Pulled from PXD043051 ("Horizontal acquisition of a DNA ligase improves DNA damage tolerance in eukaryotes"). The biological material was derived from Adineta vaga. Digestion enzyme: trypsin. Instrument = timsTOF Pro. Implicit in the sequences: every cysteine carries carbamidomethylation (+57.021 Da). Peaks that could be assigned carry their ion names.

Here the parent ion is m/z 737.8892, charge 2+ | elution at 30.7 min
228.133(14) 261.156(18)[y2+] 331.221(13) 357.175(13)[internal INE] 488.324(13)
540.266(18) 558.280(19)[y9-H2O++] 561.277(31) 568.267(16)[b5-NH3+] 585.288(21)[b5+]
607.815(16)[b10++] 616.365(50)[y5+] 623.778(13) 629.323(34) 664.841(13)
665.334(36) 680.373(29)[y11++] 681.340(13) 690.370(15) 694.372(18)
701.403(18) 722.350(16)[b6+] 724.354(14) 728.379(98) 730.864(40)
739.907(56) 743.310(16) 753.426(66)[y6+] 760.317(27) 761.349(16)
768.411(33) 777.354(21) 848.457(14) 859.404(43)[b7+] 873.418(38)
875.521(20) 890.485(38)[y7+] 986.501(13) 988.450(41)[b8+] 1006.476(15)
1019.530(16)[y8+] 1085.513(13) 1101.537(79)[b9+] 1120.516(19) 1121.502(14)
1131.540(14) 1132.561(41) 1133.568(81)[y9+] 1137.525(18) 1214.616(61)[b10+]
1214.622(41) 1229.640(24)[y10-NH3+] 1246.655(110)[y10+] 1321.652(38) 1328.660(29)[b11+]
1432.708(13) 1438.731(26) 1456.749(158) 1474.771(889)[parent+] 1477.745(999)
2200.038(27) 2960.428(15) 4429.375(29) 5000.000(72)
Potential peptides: {"DLINEHHELINK": "99%"}
Mods: none; Monoisotopic mass: 1473.7576 Da; Backbone bonds with an ion: 11 of 11; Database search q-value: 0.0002; Measured neutral mass: 1473.764 Da; Residues whose order the peaks leave open: none